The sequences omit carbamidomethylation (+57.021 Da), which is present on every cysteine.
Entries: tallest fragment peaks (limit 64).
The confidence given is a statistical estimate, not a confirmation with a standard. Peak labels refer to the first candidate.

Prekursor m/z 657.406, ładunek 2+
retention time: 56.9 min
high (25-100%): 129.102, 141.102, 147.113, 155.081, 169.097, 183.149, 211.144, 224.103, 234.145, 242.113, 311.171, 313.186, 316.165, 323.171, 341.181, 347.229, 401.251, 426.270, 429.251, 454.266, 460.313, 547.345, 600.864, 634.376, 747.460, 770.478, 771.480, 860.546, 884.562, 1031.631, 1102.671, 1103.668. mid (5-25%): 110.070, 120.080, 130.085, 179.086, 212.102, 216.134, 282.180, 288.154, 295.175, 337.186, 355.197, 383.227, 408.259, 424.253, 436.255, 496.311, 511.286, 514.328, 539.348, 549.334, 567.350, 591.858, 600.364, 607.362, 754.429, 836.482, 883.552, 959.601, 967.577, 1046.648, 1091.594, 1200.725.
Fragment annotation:
860.546 → y(8)
1103.668 → y(11)
747.460 → y(7)
600.864 → y(12)++
634.376 → y(6)
234.145 → y(2)
183.149 → a(2)
242.113 → internal PGS
347.229 → y(3)
341.181 → internal PGSV
155.081 → internal PG
147.113 → y(1)
454.266 → b(5)
211.144 → b(2)
129.102 → y(1)-H2O
426.270 → a(5)
547.345 → y(5)
224.103 → internal PGS-H2O
460.313 → y(4)
1046.648 → y(10)
1200.725 → y(12)
567.350 → b(6)
436.255 → b(5)-H2O
216.134 → y(2)-H2O
591.858 → y(12)-H2O++
836.482 → b(9)-H2O
130.085 → y(1)-NH3
337.186 → b(4)-H2O
288.154 → internal LSS
549.334 → b(6)-H2O
967.577 → b(10)
355.197 → b(4)
Call: LPGSVLLSSLLSK
Assignment confidence: 0.99
Other possibilities: none
Formula: C60H108N14O18
Share of listed intensity explained: 56%
Neutral mass: 1312.797 Da
Residues the ladder does not order: none

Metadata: Precursors were fragmented using HCD. The sample consists of synthetic peptides.